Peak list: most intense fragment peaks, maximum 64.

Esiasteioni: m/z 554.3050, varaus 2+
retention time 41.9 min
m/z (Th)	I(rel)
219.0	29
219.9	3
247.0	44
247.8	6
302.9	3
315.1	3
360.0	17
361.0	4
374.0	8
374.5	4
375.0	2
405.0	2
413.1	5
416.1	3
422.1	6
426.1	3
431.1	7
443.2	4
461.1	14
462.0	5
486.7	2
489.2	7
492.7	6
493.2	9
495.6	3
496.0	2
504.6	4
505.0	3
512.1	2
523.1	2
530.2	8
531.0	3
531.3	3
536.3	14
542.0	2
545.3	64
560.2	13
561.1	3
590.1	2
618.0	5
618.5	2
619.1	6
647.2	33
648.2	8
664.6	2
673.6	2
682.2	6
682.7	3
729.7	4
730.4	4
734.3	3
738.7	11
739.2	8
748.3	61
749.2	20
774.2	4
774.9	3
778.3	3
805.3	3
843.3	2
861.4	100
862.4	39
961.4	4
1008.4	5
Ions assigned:
ion	m/z
a(2)+	219.0
b(2)+	247.0
y(3)+	302.9
b(3)+	360.0
b(3)+ isotope	361.0
y(4)+	374.0
y(9)++	431.1
b(4)-H2O+	443.2
b(4)+	461.1
b(4)+ isotope	462.0
y(5)+	489.2
y(10)++	504.6
b(5)-H2O+	530.2
b(5)-H2O+ isotope	531.0
prec-H2O++	545.3
y(6)+	560.2
y(6)+ isotope	561.1
b(6)+	619.1
y(7)+	647.2
y(7)+ isotope	648.2
b(7)+	734.3
y(8)+	748.3
y(8)+ isotope	749.2
b(8)+	805.3
y(9)-H2O+	843.3
y(9)+	861.4
b(10)+	961.4
y(10)+	1008.4
Ranking: {"VFLTSADAGVK": 0.99}
PTMs: none
Elemental formula: C50H82N12O16
Share of listed intensity explained: 72%
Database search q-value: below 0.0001
Observed mass: 1106.595 Da
Order not shown by the fragments: G9-V10

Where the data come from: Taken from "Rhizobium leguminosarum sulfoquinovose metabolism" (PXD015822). Species sampled: Rhizobium cf. leguminosarum. The sample: material: whole cell lysate; treatment: sulfoquinovose. For digestion, trypsin was used. Run on LTQ Orbitrap Elite, fragmented with CID. Expect fragment mass errors of up to 0.5 m/z.